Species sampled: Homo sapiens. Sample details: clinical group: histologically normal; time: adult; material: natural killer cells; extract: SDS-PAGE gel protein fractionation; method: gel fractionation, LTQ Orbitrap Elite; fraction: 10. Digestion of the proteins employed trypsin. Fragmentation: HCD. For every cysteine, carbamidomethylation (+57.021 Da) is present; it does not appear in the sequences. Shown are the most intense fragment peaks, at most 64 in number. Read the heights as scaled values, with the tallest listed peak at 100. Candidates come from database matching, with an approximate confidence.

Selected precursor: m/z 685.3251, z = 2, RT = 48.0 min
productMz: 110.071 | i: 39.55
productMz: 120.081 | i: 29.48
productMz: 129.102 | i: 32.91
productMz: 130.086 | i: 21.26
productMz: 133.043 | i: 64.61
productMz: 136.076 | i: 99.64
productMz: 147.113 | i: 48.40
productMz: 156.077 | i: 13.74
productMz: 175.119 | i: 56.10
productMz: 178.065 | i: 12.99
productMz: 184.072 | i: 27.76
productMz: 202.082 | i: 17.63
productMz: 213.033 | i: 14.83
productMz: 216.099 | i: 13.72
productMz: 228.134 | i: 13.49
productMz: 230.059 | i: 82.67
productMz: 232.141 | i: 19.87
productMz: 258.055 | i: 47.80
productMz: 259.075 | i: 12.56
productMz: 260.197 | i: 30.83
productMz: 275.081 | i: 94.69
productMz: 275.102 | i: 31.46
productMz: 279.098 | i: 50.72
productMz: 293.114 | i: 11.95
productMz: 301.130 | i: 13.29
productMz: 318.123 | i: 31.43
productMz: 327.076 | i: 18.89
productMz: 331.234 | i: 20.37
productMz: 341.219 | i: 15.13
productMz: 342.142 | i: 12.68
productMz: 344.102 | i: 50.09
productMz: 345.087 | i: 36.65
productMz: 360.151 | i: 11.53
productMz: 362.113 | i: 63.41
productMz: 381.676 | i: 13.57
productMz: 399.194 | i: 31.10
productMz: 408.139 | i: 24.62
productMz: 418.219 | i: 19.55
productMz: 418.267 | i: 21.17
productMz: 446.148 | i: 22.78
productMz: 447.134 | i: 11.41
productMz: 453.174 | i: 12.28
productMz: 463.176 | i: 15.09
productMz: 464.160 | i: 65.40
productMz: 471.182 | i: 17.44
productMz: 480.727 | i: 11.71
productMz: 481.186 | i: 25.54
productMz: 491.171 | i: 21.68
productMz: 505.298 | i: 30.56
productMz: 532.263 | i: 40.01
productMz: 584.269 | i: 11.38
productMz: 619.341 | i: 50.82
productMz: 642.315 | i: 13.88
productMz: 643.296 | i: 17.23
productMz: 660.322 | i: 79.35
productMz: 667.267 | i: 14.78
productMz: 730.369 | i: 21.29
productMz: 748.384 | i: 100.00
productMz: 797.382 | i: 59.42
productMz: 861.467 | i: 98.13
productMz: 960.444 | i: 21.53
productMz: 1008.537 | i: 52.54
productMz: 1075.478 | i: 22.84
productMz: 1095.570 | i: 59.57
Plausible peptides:
1. CNSFIENSSALK [99%]
Modifications: only the fixed ones; Chemical formula: C57H92N16O21S; Precursor error: +0.9 ppm; Explained intensity: 49%; Protein: Rho family-interacting cell polarization regulator 2 (RIPOR2, Q9Y4F9); Residues: 35-46; Protein's organism: Homo sapiens
Fragment annotation: 748.384 y7, 861.467 y8, 275.081 b2, 133.043 a1, 362.113 b3, 1095.570 y10, 1008.537 y9, 619.341 y6, 344.102 b3-H2O, 147.113 y1, 258.055 b2-NH3, 345.087 b3-NH3, 129.102 y1-H2O, 260.197 y2, 505.298 y5, 120.081 immonium F, 184.072 internal-NS-H2O, 491.171 b4-H2O, 730.369 y7-H2O, 130.086 y1-NH3, 418.267 y4, 331.234 y3, 202.082 internal-NS, 360.151 internal-NSSA